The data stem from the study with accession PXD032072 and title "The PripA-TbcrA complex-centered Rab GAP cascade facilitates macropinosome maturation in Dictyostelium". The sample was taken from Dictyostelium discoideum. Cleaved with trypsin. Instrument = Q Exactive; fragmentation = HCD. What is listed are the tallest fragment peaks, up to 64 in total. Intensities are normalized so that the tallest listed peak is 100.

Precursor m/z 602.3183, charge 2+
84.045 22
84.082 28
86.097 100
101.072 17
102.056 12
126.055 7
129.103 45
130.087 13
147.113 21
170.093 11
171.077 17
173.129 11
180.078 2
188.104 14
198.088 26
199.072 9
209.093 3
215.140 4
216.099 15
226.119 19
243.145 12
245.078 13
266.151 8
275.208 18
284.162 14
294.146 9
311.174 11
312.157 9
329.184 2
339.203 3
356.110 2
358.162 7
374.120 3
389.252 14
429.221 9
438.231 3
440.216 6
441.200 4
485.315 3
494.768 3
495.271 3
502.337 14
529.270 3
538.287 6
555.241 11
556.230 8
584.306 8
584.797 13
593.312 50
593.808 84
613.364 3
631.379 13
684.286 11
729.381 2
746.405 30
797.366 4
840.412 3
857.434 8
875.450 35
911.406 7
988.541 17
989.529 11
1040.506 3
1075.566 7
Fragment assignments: 84.05 = E-H2O immonium; 84.08 = K-NH3 immonium; 86.10 = L/I immonium; 101.07 = a1; 102.06 = E immonium; 129.10 = y1-H2O; 130.09 = y1-NH3; 147.11 = y1; 188.10 = a2; 198.09 = b2-H2O; 199.07 = b2-NH3; 216.10 = b2; 243.15 = int. NK; 245.08 = int. ED; 275.21 = y2; 311.17 = b3-H2O; 312.16 = b3-NH3; 329.18 = b3; 356.11 = int. EDE-H2O; 358.16 = int. IED; 374.12 = int. EDE; 389.25 = y3; 429.22 = y7-H2O++; 438.23 = y7++; 440.22 = b4-H2O; 441.20 = b4-NH3; 485.32 = y4-NH3; 494.77 = y8++; 495.27 = y8++ M+1; 502.34 = y4; 538.29 = y9++; 555.24 = b5-H2O; 556.23 = b5-NH3; 593.31 = p-H2O++; 593.81 = p-NH3++; 613.36 = y5-H2O; 631.38 = y5; 684.29 = b6-H2O; 729.38 = y6-NH3; 746.41 = y6; 797.37 = b7-H2O; 857.43 = y7-H2O; 875.45 = y7; 911.41 = b8-H2O; 988.54 = y8; 1075.57 = y9
Interpretation: QSIEDELNKK (99%)
Modified residues: none
Theoretical neutral mass: 1202.6143 Da
Mass error: +6.4 ppm
Cleavages seen: 9 of 9